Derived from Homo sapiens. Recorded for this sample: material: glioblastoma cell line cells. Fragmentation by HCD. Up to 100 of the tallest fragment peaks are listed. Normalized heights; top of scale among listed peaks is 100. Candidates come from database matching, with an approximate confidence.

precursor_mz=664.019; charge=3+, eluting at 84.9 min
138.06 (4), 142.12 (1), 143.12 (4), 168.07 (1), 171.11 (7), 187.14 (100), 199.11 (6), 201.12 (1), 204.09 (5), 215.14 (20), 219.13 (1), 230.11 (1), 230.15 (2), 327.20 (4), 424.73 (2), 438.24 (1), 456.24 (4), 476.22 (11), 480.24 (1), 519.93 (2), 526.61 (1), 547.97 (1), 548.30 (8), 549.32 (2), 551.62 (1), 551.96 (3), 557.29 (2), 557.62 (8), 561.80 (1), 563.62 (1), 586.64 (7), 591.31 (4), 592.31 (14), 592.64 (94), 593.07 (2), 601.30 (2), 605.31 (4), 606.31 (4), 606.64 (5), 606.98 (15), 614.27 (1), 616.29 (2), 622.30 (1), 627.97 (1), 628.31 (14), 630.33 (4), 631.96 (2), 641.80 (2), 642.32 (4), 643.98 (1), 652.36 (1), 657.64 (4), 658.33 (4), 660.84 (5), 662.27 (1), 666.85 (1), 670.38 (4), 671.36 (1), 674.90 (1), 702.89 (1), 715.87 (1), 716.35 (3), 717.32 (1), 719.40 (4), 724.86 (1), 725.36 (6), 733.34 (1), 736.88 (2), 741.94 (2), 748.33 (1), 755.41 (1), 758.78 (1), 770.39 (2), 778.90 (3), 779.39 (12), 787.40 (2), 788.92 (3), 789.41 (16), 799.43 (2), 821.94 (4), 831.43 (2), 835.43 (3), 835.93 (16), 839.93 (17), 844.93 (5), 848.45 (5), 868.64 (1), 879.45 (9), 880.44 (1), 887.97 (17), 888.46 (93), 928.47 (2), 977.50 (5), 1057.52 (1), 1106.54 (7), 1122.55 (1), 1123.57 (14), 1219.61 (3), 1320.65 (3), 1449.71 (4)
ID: TLPTKETIEQ[+0.9840]EKRSEIS (prob. 99%)
Molecular formula: C84H144N22O33; From protein: Thymosin beta-10 (TMSB10, P63313); Location: 28-44; Observed mass: 1989.035 Da
What each peak is: y2+ = 219.13; y5+ = 591.31; y6+ = 719.40; y7+ = 848.45; y7++ = 424.73; y8+ = 977.50; y9+ = 1106.54; y10+ = 1219.61; y11+ = 1320.65; y11++ = 660.84; y12+ = 1449.71; y12++ = 725.36; y13++ = 789.41; y14++ = 839.93; y15++ = 888.46; y15+++ = 592.64; y16+++ = 630.33; b2+ = 215.14; b6+ = 670.38; b14++ = 821.94; y2-H2O+ = 201.12; y7-NH3+ = 831.43; y8-H2O++ = 480.24; y10-H2O++ = 601.30; y12-H2O++ = 716.35; y15-H2O++ = 879.45; b6-H2O+ = 652.36; a2+ = 187.14; prec-NH3+++ = 658.33; PT-CO internal = 171.11; PT internal = 199.11; TK internal = 230.15; PTK internal = 327.20; PTKE internal = 456.24; PTKET internal = 557.29